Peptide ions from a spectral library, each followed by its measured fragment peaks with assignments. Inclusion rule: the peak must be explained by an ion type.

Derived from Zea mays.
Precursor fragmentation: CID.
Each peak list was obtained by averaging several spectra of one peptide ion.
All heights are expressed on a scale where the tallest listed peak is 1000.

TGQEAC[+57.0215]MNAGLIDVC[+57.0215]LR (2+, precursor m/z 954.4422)
#1 416.171, 267 [b_4]
#2 448.230, 538 [y_3]
#3 487.212, 609 [b_5]
#4 547.289, 538 [y_4]
#5 647.236, 369 [b_6]
#6 662.324, 1000 [y_5]
#7 775.403, 596 [y_6]
#8 778.272, 496 [b_7]
#9 875.290, 207 [b_8-NH3]
#10 892.320, 471 [b_8]
#11 945.506, 936 [y_8]
#12 945.909, 438 [precursor-NH3^2]
#13 946.420, 640 [precursor-NH3^2 iso1]
#14 1130.588, 261 [y_10]
#15 1246.527, 247 [b_12]
#16 1421.640, 224 [y_12]
#17 1422.663, 118 [y_12 iso1]
Confidence in the match: near certain

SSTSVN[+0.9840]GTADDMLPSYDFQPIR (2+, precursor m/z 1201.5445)
#1 363.149, 137 [b_4]
#2 385.251, 181 [y_3]
#3 444.206, 179 [b_5-H2O]
#4 462.222, 90 [b_5]
#5 513.309, 78 [y_4]
#6 577.243, 105 [b_6]
#7 616.248, 66 [b_7-H2O]
#8 634.253, 130 [b_7]
#9 660.369, 63 [y_5]
#10 717.302, 75 [b_8-H2O]
#11 775.406, 337 [y_6]
#12 788.313, 105 [b_9-H2O]
#13 806.364, 92 [b_9]
#14 921.380, 114 [b_10]
#15 938.470, 76 [y_7]
#16 970.945, 97 [y_17^2]
#17 1020.462, 138 [y_18^2]
#18 1020.962, 236 [y_18^2 iso1]
#19 1036.381, 79 [b_11]
#20 1063.984, 68 [y_19^2]
#21 1064.478, 127 [y_19^2 iso1]
#22 1122.544, 1000 [y_9]
#23 1167.433, 172 [b_12]
#24 1192.515, 173 [precursor-H2O^2]
#25 1235.641, 99 [y_10]
#26 1262.520, 277 [b_13-H2O]
#27 1280.540, 286 [b_13]
Confidence in the match: near certain